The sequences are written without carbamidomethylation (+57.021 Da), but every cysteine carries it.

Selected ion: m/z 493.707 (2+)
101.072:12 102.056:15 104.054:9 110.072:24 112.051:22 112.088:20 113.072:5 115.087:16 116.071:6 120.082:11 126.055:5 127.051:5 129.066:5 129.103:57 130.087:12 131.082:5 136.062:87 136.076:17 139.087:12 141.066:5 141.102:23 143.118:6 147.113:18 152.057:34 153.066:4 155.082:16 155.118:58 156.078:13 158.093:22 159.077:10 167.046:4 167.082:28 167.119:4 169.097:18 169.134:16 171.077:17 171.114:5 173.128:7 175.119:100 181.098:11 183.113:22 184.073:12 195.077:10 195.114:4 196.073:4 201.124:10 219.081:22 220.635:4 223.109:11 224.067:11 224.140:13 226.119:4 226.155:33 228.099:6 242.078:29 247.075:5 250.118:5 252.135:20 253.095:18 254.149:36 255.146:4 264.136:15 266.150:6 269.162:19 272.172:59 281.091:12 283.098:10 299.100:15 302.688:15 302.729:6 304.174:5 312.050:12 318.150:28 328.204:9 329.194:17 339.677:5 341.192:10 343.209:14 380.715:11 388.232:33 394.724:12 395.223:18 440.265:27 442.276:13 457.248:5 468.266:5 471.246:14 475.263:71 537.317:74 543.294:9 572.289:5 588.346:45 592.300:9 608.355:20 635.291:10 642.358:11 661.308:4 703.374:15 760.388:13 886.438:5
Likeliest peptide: S(ph)IAPVS(ph)PR, 99%
Mods: phosphorylation on S1 and phosphorylation on S6
Measured neutral mass: 985.399 Da
Order not shown by the fragments: S1-I2, P4-S6
Assigned peaks: 112.088 is imm R-17, 158.093 is y1-17, 175.119 is y1, 183.113 is b2-98, 220.635 is y4-98^2, 253.095 is a2, 254.149 is b3-98, 255.146 is y2-17, 269.162 is y5-98^2, 272.172 is y2, 281.091 is b2, 318.150 is y5^2, 341.192 is y3-98, 440.265 is y4-98, 537.317 is y5-98, 608.355 is y6-98, 635.291 is y5

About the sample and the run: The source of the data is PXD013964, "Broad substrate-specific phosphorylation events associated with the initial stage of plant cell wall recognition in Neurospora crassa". Origin (species): Neurospora crassa. Sample details: strain: FGSC 2489; genotype: wild type; medium: Vogel's salts, pre-grown on 2% sucrose; treatment: D-xylose; dose: 2 mM; time: 2 minute; extract: IMAC phosphopeptide enrichment. Measured on Q Exactive.